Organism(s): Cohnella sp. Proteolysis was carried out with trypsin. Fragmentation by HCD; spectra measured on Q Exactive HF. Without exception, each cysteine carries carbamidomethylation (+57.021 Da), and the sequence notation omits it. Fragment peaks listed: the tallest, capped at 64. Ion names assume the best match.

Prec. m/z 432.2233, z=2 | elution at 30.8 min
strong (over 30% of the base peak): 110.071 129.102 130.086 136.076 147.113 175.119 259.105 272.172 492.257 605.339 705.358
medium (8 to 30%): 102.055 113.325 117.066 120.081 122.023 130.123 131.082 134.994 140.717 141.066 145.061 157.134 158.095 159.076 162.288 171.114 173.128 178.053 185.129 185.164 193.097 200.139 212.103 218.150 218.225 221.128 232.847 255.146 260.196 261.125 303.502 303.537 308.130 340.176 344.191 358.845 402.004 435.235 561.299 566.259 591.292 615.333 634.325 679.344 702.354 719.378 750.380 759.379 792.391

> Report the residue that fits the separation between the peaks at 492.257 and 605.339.
The gap comes to 113.082. The residue that fits is leucine or isoleucine (L/I), residue mass 113.084.

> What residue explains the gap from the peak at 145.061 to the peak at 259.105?
The gap amounts to 114.044; the matching residue is asparagine (N) at residue mass 114.043.

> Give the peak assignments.
- 175.119: y1 +R
- 272.172: y2 +P
- 435.235: y3 +Y
- 492.257: y4 +G
- 605.339: y5 +L
- 719.378: y6 +N
- 145.061: b2 +SG
- 259.105: b3 +N
- 158.095: y1-NH3
- 255.146: y2-NH3
- 702.354: y6-NH3
- 759.379: y7-NH3
- 117.066: a2
- 136.076: Imm-Y

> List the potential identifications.
SGNLGYPR (99%)

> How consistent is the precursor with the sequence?
Compared with the calculated m/z (432.2221), the error amounts to +2.7 ppm.